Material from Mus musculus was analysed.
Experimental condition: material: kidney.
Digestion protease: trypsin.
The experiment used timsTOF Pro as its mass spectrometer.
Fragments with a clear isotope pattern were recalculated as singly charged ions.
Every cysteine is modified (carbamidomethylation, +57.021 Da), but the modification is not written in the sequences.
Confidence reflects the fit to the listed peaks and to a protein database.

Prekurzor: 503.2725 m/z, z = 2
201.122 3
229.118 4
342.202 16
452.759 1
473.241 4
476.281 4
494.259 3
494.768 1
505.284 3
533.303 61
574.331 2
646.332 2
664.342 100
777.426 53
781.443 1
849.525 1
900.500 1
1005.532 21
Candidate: DLLMGSK(hib)R
ID confidence: very likely, 90%
Intensity explained: 95% | Backbone bonds with an ion: 4 of 7 | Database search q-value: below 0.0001 | Taxon: Mus musculus | Measured neutral mass: 1004.530 Da | Stretches of unproven order: D1-L2, S6-R8
Peak identities:
476.281	y(3)
533.303	y(4)
664.342	y(5)
777.426	y(6)
229.118	b(2)
342.202	b(3)
473.241	b(4)
646.332	y(5)-H2O
201.122	a(2)
1005.532	precursor